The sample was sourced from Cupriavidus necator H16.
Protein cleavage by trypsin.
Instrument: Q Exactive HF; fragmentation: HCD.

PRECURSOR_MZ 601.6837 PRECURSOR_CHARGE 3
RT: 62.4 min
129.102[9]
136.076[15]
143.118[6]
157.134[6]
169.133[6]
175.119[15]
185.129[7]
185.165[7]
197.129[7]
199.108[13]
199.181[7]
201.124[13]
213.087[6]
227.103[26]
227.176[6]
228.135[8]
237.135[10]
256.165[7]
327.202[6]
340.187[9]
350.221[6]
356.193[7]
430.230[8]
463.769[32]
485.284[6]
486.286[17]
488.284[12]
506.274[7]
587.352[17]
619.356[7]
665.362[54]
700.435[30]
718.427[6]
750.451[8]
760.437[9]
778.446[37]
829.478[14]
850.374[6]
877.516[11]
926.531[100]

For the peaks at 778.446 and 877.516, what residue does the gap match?
Observed 99.070, residue mass 99.068, matched to valine (V).

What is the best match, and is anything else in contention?
HVLTVDIVPELVELAR
Estimated probability: 99%

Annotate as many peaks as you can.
[(157.134, "int(LA-CO)"), (169.133, "int(VP-CO)"), (175.119, "y1"), (185.129, "int(LA)"), (197.129, "int(VP)"), (199.108, "int(PE-CO)"), (201.124, "int(TV)"), (227.103, "int(PE)"), (237.135, "b2"), (340.187, "int(PEL)"), (350.221, "b3"), (463.769, "y8++"), (485.284, "y13+++"), (488.284, "y4"), (587.352, "y5"), (665.362, "b6"), (700.435, "y6"), (750.451, "a7"), (760.437, "b7-H2O"), (778.446, "b7"), (829.478, "y7"), (877.516, "b8"), (926.531, "y8")]